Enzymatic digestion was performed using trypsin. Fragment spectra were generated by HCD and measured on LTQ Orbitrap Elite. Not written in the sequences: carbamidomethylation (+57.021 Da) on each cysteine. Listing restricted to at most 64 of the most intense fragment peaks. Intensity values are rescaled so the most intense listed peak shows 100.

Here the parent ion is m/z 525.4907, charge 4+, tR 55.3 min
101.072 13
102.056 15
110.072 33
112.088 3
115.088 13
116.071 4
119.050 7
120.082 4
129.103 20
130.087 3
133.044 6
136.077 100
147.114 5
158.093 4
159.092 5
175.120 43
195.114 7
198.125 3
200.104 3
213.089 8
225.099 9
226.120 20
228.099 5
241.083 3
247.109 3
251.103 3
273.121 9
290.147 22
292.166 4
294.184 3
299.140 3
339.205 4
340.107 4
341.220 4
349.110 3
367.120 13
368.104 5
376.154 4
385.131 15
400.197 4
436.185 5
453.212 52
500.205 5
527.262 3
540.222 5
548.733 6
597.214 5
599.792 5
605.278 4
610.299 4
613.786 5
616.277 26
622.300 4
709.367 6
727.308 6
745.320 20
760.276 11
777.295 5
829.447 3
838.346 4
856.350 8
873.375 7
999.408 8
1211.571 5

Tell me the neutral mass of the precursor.
2097.934 Da, the result of (m/z minus 1.00728) times 4.

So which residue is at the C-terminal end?
R, that is, arginine.

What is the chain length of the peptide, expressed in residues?
The peptide is 16 residues long.

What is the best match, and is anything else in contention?
CSHPDYKPQLQEYYDR (confident, 99%)

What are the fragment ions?
175.120  y1
290.147  y2
453.212  y3
616.277  y4
745.320  y5
873.375  y6
1211.571  y9
385.131  b3
597.214  b5
760.276  b6
613.786  b10++
158.093  y1-NH3
273.121  y2-NH3
436.185  y3-NH3
727.308  y5-H2O
856.350  y6-NH3
367.120  b3-H2O
548.733  b9-NH3++
605.278  b10-NH3++
133.044  a1
198.125  int. PQ-CO
213.089  int. PD
225.099  int. SH
226.120  int. PQ
292.166  int. YK
339.205  int. PQL
376.154  int. PDY
101.072  immonium Q
102.056  immonium E
110.072  immonium H
112.088  immonium R-NH3
136.077  immonium Y